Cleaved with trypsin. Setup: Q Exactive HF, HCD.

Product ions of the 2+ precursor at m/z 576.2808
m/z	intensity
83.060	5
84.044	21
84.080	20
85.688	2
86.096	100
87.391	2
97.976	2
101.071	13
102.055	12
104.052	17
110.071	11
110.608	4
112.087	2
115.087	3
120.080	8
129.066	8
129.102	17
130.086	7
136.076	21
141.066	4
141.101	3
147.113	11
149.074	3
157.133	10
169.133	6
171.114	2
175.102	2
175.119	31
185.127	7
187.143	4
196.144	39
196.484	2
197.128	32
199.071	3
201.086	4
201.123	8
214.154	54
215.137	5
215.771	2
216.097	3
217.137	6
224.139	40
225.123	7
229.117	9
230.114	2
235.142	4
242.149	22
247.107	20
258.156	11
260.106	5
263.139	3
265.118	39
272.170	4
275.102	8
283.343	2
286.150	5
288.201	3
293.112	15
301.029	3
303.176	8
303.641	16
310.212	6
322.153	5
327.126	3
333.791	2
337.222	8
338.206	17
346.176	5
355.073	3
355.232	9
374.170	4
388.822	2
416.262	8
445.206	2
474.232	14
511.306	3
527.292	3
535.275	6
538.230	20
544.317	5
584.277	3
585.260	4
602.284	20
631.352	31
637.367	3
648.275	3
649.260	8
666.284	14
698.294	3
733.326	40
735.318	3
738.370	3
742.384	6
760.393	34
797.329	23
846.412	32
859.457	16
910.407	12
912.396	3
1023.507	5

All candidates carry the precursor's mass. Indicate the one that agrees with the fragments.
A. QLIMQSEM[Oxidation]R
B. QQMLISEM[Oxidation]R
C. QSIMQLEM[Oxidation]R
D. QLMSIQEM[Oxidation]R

Choice A, QLIMQSEM[Oxidation]R. Number of matched b and y ions: 9 for A, 4 for B, 4 for C and 5 for D.

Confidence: near certain
Matched peaks:
ion	m/z
imm. L/I	86.10
a2	214.15
y6-CH4SO	733.33
b2-H2O	224.14
y7-CH4SO	846.41
y1	175.12
y6	797.33
b2	242.15
imm. E-H2O	84.04
y5-CH4SO	602.28
y4	538.23
imm. M	104.05
b3-NH3	338.21
y4-CH4SO	474.23
y5	666.28
a1	101.07
y7	910.41
imm. E	102.06
y2-CH4SO	258.16
b3	355.23
b3-H2O	337.22
y5-NH3	649.26
b2-NH3	225.12
y2	322.15
y8	1023.51
y5-H2O	648.28
imm. R-NH3	112.09